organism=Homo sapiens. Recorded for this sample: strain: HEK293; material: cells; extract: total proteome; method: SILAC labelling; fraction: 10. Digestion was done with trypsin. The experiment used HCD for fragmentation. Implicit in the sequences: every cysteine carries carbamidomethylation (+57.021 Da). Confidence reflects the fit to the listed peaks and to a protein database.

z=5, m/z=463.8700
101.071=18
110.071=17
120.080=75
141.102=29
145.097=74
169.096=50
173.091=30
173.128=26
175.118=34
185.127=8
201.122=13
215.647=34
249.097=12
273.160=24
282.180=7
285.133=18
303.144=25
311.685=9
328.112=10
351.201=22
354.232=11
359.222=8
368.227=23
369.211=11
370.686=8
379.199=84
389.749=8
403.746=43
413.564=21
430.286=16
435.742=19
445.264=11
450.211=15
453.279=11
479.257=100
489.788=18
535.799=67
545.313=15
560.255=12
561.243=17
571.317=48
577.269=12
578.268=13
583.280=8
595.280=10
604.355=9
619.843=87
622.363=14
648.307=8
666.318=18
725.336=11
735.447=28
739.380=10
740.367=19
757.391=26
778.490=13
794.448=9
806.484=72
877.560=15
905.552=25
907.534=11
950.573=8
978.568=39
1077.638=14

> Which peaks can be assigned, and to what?
mz,ion
141.102,internal-AP-CO
145.097,a2
169.096,internal-AP
173.091,b2
173.128,internal-IS-CO
175.118,y1
185.127,internal-LA
201.122,internal-IS
215.647,y3^2
273.160,y4^2
282.180,internal-PAI
328.112,internal-PDD
369.211,internal-PAIS
370.686,y6-NH3^2
379.199,y6^2
413.564,y11^3
430.286,y3
435.742,y7^2
445.264,b9-H2O^2
479.257,y8^2
489.788,b10^2
535.799,y9^2
545.313,y4
571.317,y10^2
583.280,internal-PDDVR
619.843,y11^2
622.363,internal-PARVPT
739.380,y6-H2O
740.367,y6-NH3
757.391,y6
794.448,b8
907.534,b9
950.573,a10
978.568,b10
1077.638,b11

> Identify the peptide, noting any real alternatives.
  TAPARVPTLAVPAISLPDDVRR, probability 99%

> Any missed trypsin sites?
2 missed, following R5 and R21.

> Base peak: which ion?
It is y8^2 at m/z 479.257: the last 8 residues (SLPDDVRR), charge 2+.

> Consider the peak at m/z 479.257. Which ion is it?
m/z 479.257 is assigned as y8^2, that is, the last 8 residues (SLPDDVRR), charge 2+.

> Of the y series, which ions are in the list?
y1, y3, y4, y6, y7, y8, y9, y10 and y11.